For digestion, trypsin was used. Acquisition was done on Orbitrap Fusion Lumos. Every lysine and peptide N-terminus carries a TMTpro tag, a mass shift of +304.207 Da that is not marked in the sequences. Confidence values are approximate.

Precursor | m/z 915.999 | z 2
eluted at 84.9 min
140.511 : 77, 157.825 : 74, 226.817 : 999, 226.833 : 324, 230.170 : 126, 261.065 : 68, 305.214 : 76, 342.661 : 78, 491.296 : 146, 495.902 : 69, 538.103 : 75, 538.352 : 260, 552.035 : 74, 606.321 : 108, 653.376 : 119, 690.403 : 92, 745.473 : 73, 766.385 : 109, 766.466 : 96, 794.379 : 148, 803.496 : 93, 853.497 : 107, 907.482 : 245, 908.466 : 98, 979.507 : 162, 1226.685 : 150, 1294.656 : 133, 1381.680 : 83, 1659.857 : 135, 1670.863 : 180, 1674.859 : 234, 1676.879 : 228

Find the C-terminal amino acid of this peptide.
Lysine, i.e. K.

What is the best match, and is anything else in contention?
WDGMLASLDSK
Certainty: 0.99
Close rivals: n/a

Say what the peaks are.
538.352: y2; 653.376: y3; 766.466: y4; 853.497: y5; 491.296: b1; 606.321: b2; 794.379: b4; 907.482: b5; 766.385: a4; 305.214: intact tag

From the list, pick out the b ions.
b1, b2, b4 and b5.

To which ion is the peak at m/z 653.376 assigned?
Identity of m/z 653.376: y3 - the last 3 residues (DSK), charge 1+.

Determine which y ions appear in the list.
y2, y3, y4 and y5.